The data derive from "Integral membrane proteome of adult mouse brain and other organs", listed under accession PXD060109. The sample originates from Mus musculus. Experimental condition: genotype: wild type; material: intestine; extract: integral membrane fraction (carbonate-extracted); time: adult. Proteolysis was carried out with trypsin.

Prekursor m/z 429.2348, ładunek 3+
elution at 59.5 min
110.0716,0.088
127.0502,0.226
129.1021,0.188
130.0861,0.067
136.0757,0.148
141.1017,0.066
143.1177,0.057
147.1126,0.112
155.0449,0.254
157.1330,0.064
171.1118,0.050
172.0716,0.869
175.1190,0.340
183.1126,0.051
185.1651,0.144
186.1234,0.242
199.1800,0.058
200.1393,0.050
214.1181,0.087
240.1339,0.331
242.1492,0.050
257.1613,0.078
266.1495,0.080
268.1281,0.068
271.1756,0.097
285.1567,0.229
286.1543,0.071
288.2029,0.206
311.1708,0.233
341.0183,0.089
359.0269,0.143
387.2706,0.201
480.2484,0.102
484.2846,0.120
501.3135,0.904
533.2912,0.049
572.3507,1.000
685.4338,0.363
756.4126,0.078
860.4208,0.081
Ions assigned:
147.1126 y1 +K
860.4208 y7
480.2484 y8 2+ +V
214.1181 b2 +NV
129.1021 y1-H2O
130.0861 y1-NH3
186.1234 a2
110.0716 imm. H
136.0757 imm. Y
Leading candidate: NVLVGEHNIYK [good]
Modifications: none
Molecular formula: C58H92N16O17
Precursor error: -0.1 ppm
Cleavages seen: 4 of 10
Observed mass: 1284.683 Da
Order not fixed by the main ion series: N1-V2, G5-Y10
Probably co-isolated: GNLANVIR (2+), giving b2 172.0716, y1 175.1190, b3 285.1567, y2 288.2029, y3 387.2706, y4 501.3135, y5 572.3507, y6 685.4338